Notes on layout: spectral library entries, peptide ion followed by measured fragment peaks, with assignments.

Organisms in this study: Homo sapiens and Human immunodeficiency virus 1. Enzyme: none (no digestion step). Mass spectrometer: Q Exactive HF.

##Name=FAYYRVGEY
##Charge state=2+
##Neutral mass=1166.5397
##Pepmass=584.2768
#mz,Int.,Ion
84.044,556,Imm-E-H2O
84.081,1163,
86.096,2455,
87.055,495,
110.071,643,
120.081,10000,Imm-F
129.102,1522,
136.076,2849,Imm-Y
165.055,443,
166.086,322,
169.097,441,
182.081,1119,y1
183.113,273,
191.118,5181,a2
201.124,704,
203.103,376,
207.113,491,int(AY-CO)
212.103,518,
219.113,2754,b2
221.092,361,
226.155,298,
235.108,563,int(AY)
235.119,339,
252.135,1844,
263.103,335,
270.145,2766,
283.140,405,
293.113,495,y2-H2O
297.156,732,
299.139,302,
315.166,627,
323.208,358,
341.219,414,
351.203,979,
366.177,851,
367.161,383,
369.214,633,
384.188,782,
416.214,308,
433.186,359,
450.199,384,
452.250,641,
465.246,327,
467.226,521,
470.261,364,
483.257,368,
521.272,254,
531.256,345,
548.283,555,
549.267,1120,
566.294,1484,
567.277,782,
623.315,1045,y5
701.341,409,b5
701.374,266,
768.368,965,y6-H2O
786.378,3252,y6
877.489,356,
887.473,443,
897.422,400,
905.484,1926,
949.441,5073,y7
986.474,427,b8
1020.478,1526,y8
How sure: 0.99

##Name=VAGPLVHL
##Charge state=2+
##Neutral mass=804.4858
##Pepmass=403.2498
#mz,Int.,Ion
56.050,267,
70.065,1046,Imm-P
72.081,3035,Imm-V
79.021,148,
84.081,337,
86.096,1376,Imm-L/I
102.092,122,
104.071,312,
110.071,420,Imm-H
120.081,10000,
122.081,152,
123.117,146,
127.087,134,
129.102,626,
136.076,279,
143.118,1294,a2
147.112,193,
166.087,2668,
171.113,870,b2
176.107,762,
202.108,249,
205.101,127,
207.113,617,
212.099,4822,
221.129,583,
228.134,102,b3
237.135,110,
249.124,137,
251.150,102,y2-H2O
269.161,1086,y2
293.196,157,
300.181,269,
309.156,113,
319.141,144,
333.122,141,
357.106,157,
375.117,144,
385.233,679,
385.269,140,
405.225,314,
407.251,102,
464.262,396,
474.247,102,
481.314,108,y4
492.257,534,
504.293,215,
554.320,223,
556.288,696,
578.367,383,y5
593.318,171,
611.330,2542,
635.388,398,y6
639.325,583,
657.336,1014,
667.321,106,
706.425,110,y7
725.420,128,
735.450,297,
758.398,240,
807.449,153,
How sure: 0.99

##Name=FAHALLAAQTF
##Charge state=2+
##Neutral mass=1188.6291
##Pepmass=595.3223
#mz,Int.,Ion
84.044,1453,Imm-Q-NH3
84.081,4558,
86.097,10000,Imm-L/I
101.071,1611,Imm-Q
102.055,1078,
104.053,583,
104.071,2744,
110.071,2446,Imm-H
115.086,630,
120.081,7603,Imm-F
122.081,4346,
129.102,6489,
132.102,1044,
136.076,5469,
165.055,1184,
166.086,5034,y1
173.103,836,
173.129,831,
182.081,2537,
183.149,564,
188.092,606,
191.118,715,a2
201.123,823,
203.085,782,
209.104,578,
212.103,646,
213.087,648,
213.428,1315,
233.165,1000,
249.123,1235,y2-H2O
260.149,1263,
262.071,548,
267.134,4875,y2
279.098,720,
296.124,975,
299.201,630,
311.146,743,
347.135,1436,
356.172,908,b3
358.259,576,
360.155,725,
399.198,929,
420.274,1168,
427.209,1231,b4
437.218,778,
438.285,2988,
459.220,545,
483.269,621,
540.293,1703,b5
551.303,663,
554.292,995,
577.344,600,
577.369,1799,
611.329,576,
653.377,2527,b6
696.419,526,a7
724.413,4224,b7
795.451,2661,b8
803.520,1635,
870.480,1318,
923.508,896,b9
953.519,554,y9-H2O
1171.618,572,
1188.635,8101,
How sure: 0.99

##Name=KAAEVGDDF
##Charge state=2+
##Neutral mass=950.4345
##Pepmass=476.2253
#mz,Int.,Ion
70.029,229,
70.065,1863,
72.081,5156,Imm-V
84.045,252,Imm-E-H2O
84.081,4119,Imm-K-NH3
86.097,1726,
88.039,1035,Imm-D
104.071,484,
110.071,486,
120.081,10000,Imm-F
122.081,390,
129.102,3596,
132.102,354,
136.076,465,
143.082,244,int(AA)
155.118,302,
159.113,1263,
166.086,9624,y1
169.097,232,
171.149,2925,
173.056,715,int(GD)
173.103,207,
183.149,453,
187.108,410,
199.144,885,
229.166,257,
231.061,432,int(DD)
235.108,789,
246.076,360,
247.111,460,
247.129,267,
253.118,460,
253.166,297,b3-H2O
263.103,549,y2-H2O
270.072,330,
271.176,470,b3
272.124,526,int(AAE)
281.113,2224,y2
288.083,1211,int(GDD)
311.146,332,
344.164,814,
371.135,398,
382.209,472,b4-H2O
387.151,594,int(VGDD)
389.145,279,
400.219,1108,b4
417.140,223,
435.151,286,y4-H2O
471.293,494,a5
481.277,496,b5-H2O
495.220,218,
499.287,1583,b5
529.262,211,
552.231,210,y5
556.309,345,b6
621.335,242,
623.314,245,
626.314,853,
671.336,850,b7
754.409,1132,
768.353,213,b8-H2O
786.363,1469,b8
787.497,736,
950.560,2729,
How sure: 0.99